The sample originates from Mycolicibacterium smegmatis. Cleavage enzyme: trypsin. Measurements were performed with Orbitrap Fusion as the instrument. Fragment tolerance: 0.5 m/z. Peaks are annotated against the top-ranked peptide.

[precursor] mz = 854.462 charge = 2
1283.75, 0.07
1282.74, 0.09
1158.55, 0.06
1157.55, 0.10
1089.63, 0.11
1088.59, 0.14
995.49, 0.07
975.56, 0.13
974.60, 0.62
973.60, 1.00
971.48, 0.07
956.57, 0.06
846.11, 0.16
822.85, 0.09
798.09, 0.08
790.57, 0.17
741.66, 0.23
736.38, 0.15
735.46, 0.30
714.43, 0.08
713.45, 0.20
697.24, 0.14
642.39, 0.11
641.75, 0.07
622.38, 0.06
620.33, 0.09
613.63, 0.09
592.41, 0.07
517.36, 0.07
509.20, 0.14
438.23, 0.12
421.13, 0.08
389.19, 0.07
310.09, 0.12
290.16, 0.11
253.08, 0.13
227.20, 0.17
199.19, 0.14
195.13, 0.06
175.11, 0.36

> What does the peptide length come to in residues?
Residue count: 15.

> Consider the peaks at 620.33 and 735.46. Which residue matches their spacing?
The interval measures 115.13 and matches aspartate (D), residue mass 115.03.

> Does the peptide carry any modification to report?
Negative.

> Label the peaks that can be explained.
m/z 175.11: y1 +R
m/z 290.16: y2 +D
m/z 389.19: y3 +V
m/z 517.36: y4 +K
m/z 713.45: y6 +PV
m/z 973.60: y8 +PY
m/z 1088.59: y9 +D
m/z 613.63: y10^2 +H
m/z 1282.74: y11 +G
m/z 641.75: y11^2
m/z 741.66: y13^2 +AQ
m/z 798.09: y14^2 +L
m/z 227.20: b2 +LL
m/z 620.33: b6
m/z 735.46: b7 +D
m/z 995.49: b9 +PY
m/z 956.57: y8-NH3
m/z 199.19: a2
m/z 592.41: a6
m/z 714.43: y6 M+1
m/z 736.38: b7 M+1
m/z 974.60: y8 M+1
m/z 1089.63: y9 M+1
m/z 1283.75: y11 M+1

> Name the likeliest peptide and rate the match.
LLAQGHDPYPVKVDR
Estimated confidence: 99%
Not ruled out: -

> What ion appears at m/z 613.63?
m/z 613.63, ion y10^2, the last 10 residues (HDPYPVKVDR), charge 2+.

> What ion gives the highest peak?
m/z 973.60 is due to y8, that is, the last 8 residues (PYPVKVDR), charge 1+.